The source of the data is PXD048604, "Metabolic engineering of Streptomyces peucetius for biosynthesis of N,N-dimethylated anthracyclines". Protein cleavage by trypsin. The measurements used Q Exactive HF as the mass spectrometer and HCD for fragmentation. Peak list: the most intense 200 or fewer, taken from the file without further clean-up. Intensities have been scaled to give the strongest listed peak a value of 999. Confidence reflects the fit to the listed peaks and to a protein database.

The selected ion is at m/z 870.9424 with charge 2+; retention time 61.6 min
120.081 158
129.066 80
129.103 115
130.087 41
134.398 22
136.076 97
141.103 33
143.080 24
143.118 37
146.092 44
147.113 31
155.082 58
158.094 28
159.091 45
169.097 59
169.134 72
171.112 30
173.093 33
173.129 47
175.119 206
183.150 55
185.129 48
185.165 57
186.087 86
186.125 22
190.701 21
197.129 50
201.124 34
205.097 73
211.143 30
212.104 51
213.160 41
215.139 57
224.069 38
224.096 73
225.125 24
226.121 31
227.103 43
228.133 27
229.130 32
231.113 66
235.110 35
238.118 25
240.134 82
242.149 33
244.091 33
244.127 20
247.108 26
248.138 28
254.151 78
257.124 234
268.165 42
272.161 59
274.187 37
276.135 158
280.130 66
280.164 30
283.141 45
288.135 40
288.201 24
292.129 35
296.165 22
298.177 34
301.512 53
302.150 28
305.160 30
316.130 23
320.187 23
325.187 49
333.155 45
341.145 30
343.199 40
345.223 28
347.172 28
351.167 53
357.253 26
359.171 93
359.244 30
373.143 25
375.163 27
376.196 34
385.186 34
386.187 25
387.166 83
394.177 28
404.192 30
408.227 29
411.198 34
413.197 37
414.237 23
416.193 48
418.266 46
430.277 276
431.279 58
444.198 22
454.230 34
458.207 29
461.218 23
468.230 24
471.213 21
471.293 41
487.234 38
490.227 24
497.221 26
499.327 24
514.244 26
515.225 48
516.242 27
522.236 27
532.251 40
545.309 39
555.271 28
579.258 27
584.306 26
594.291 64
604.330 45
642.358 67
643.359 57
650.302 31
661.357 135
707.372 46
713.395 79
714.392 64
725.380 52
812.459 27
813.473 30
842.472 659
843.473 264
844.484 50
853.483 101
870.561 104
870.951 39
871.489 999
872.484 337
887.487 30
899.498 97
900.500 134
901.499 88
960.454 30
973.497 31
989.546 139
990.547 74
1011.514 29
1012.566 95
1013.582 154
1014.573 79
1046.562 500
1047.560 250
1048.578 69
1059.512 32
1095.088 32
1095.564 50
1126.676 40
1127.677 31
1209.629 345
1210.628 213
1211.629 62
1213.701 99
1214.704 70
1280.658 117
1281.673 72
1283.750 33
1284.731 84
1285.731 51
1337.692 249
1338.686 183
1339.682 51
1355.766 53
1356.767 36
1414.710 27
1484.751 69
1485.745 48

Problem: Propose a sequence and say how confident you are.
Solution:
1. AGQFGAYGFPSLDAALR (firm, 99%)

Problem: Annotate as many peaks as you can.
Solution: 120.081 -> Imm-F; 129.066 -> b2; 136.076 -> Imm-Y; 143.080 -> internal AA; 158.094 -> y1-NH3; 173.129 -> internal SL-CO; 175.119 -> y1; 185.129 -> internal AL; 186.087 -> internal GQ; 201.124 -> internal SL; 205.097 -> internal FG; 229.130 -> a3; 248.138 -> internal QF-CO; 257.124 -> b3; 276.135 -> internal QF; 280.164 -> internal PSL-H2O; 288.201 -> y2; 292.129 -> internal GAY; 298.177 -> internal PSL; 302.150 -> internal GFP; 333.155 -> internal GQF; 359.244 -> y3; 376.196 -> a4; 387.166 -> b4-NH3; 404.192 -> b4; 430.277 -> y4; 431.279 -> y4 13C; 461.218 -> b5; 514.244 -> b6-H2O; 515.225 -> b6-NH3; 532.251 -> b6; 545.309 -> y5; 842.472 -> y8; 843.473 -> y8 13C; 844.484 -> y8 13C2; 989.546 -> y9; 990.547 -> y9 13C; 1046.562 -> y10; 1047.560 -> y10 13C; 1209.629 -> y11; 1210.628 -> y11 13C; 1211.629 -> y11 13C2; 1280.658 -> y12; 1337.692 -> y13; 1338.686 -> y13 13C; 1339.682 -> y13 13C2; 1484.751 -> y14; 1485.745 -> y14 13C

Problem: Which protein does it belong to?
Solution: Tetratricopeptide repeat protein (OGH68_23265, A0ABY6IE13), residues 575 to 591.

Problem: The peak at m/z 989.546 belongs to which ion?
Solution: m/z 989.546 is labelled y9, which refers to the last 9 residues (FPSLDAALR), charge 1+.

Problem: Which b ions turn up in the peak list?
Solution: b2, b3, b4, b5 and b6.